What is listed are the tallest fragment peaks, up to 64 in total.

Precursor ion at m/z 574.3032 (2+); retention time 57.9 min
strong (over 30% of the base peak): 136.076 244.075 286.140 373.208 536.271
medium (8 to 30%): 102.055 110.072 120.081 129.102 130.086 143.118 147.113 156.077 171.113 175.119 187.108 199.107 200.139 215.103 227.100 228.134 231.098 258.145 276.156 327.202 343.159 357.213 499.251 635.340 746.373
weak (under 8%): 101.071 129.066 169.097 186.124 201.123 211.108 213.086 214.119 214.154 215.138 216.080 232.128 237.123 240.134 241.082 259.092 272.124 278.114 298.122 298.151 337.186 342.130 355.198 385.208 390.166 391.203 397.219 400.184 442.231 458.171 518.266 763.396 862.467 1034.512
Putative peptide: LGDVQVYPEK [0.99]
PTMs: none; Explained intensity: 64%; Backbone bonds with an ion: 9 of 9; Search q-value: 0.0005; Neutral mass: 1146.592 Da; Peptide ends: one end was not made by the enzyme; Order not fixed by the main ion series: none
Explained peaks: 101.071 is immonium Q, 102.055 is immonium E, 129.102 is y1-H2O, 130.086 is y1-NH3, 136.076 is immonium Y, 143.118 is a2, 147.113 is y1, 171.113 is b2, 187.108 is int. DV-CO, 200.139 is int. VQ-CO, 215.103 is int. DV, 228.134 is int. VQ, 258.145 is a3, 272.124 is int. GDV, 276.156 is y2, 286.140 is b3, 327.202 is int. VQV, 343.159 is int. DVQ, 355.198 is y3-H2O, 357.213 is a4, 373.208 is y3, 385.208 is b4, 390.166 is int. YPE, 400.184 is int. GDVQ, 442.231 is int. DVQV, 518.266 is y4-H2O, 536.271 is y4, 635.340 is y5, 746.373 is y6-NH3, 763.396 is y6, 862.467 is y7, 1034.512 is y9

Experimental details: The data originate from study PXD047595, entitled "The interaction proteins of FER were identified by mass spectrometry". Sample organism: Arabidopsis thaliana. Digestion of the proteins employed trypsin. Instrument: Q Exactive Plus, HCD.